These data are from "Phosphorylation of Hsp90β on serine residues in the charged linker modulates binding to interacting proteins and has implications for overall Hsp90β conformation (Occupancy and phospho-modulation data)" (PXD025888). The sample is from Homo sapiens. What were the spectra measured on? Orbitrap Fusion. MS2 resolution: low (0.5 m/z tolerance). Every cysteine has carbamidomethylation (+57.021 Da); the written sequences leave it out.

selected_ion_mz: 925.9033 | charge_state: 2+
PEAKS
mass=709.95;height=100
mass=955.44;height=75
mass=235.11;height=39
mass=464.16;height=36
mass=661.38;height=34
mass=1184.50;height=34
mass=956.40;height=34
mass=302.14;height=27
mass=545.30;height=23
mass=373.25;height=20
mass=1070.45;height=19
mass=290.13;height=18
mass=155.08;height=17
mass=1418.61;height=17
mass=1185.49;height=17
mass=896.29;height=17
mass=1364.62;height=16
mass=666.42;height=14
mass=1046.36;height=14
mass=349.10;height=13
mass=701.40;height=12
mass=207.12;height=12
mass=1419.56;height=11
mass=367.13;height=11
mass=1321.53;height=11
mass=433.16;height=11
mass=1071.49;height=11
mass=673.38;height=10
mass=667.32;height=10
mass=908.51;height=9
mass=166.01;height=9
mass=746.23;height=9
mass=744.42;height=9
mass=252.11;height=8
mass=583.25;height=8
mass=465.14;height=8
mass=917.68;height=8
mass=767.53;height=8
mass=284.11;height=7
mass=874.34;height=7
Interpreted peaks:
155.08 → y1
302.14 → y2
373.25 → y3
545.30 → y5
673.38 → y6
744.42 → y7
955.44 → y9
1070.45 → y10
1184.50 → y11
1321.53 → y12
661.38 → y12^2
1418.61 → y13
709.95 → y13^2
767.53 → y14^2
433.16 → b3
896.29 → b7
284.11 → y2-18
290.13 → a2
917.68 → prec-17^2
956.40 → y9 M+1
1071.49 → y10 M+1
1185.49 → y11 M+1
1419.56 → y13 M+1
Peptide candidates: {"MWDPHNDPNAQGDAFK(+8.01)": "99%"}
PTMs: a heavy SILAC label on K16
Theoretical neutral mass: 1849.7933 Da
Mass error: -0.7 ppm
Matched intensity: 70%
Backbone bonds with an ion: 12 of 15